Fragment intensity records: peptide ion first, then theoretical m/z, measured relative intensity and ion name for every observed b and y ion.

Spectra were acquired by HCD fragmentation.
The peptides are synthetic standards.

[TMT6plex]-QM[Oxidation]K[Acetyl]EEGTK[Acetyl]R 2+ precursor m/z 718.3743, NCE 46
MZ 175.119 height 100 ann y1+
MZ 345.224 height 28 ann y2+
MZ 358.229 height 83 ann b1+
MZ 446.272 height 7 ann y3+
MZ 503.294 height 60 ann y4+
MZ 505.264 height 4 ann b2+
MZ 632.336 height 28 ann y5+
MZ 761.379 height 12 ann y6+
MZ 931.484 height 17 ann y7+

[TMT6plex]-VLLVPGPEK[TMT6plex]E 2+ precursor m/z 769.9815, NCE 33
MZ 329.239 height 19 ann b1+
MZ 442.323 height 23 ann b2+
MZ 443.248 height 3 ann y6++
MZ 505.318 height 6 ann y2+
MZ 555.407 height 47 ann b3+
MZ 654.475 height 47 ann b4+
MZ 696.455 height 3 ann b9++
MZ 731.414 height 8 ann y4+
MZ 788.435 height 6 ann y5+
MZ 885.488 height 100 ann y6+
MZ 984.556 height 13 ann y7+
MZ 1097.640 height 6 ann y8+
MZ 1210.724 height 7 ann y9+

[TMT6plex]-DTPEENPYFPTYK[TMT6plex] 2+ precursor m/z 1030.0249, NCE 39
MZ 345.197 height 46 ann b1+
MZ 376.276 height 35 ann y1+
MZ 446.245 height 38 ann b2+
MZ 539.339 height 23 ann y2+
MZ 640.387 height 10 ann y3+
MZ 672.340 height 19 ann b4+
MZ 737.440 height 100 ann y4+
MZ 801.383 height 30 ann b5+
MZ 884.508 height 24 ann y5+
MZ 915.426 height 47 ann b6+
MZ 1012.478 height 8 ann b7+
MZ 1144.624 height 25 ann y7+
MZ 1175.542 height 15 ann b8+
MZ 1322.610 height 11 ann b9+